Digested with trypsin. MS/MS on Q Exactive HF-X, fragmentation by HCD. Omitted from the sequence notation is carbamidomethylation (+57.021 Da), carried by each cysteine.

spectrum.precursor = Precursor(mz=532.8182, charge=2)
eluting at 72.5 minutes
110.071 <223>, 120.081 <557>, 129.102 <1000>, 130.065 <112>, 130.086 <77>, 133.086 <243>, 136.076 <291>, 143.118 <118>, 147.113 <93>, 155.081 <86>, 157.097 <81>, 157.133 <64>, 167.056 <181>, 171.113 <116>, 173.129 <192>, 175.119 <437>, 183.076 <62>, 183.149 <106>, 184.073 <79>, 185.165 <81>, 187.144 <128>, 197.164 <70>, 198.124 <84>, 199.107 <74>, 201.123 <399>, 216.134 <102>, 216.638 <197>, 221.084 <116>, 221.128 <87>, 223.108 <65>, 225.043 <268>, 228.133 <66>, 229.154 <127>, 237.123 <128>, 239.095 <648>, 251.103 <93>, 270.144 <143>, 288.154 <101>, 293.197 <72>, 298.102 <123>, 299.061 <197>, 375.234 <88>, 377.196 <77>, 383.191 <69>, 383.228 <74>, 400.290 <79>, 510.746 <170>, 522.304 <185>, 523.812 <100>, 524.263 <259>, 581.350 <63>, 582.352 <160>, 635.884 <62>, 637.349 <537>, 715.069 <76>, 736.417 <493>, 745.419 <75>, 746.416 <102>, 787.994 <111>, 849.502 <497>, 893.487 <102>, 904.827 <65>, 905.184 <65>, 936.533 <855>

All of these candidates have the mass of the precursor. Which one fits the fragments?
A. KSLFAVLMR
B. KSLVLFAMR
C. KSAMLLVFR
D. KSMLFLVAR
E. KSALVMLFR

Candidate B, KSLVLFAMR.

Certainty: 0.99
Explained peaks: 120.081 immonium F, 175.119 y1, 198.124 b2-H2O, 199.107 b2-NH3, 216.134 b2, 377.196 y3, 523.812 prec-H2O^2, 524.263 y4, 637.349 y5, 736.417 y6, 849.502 y7, 936.533 y8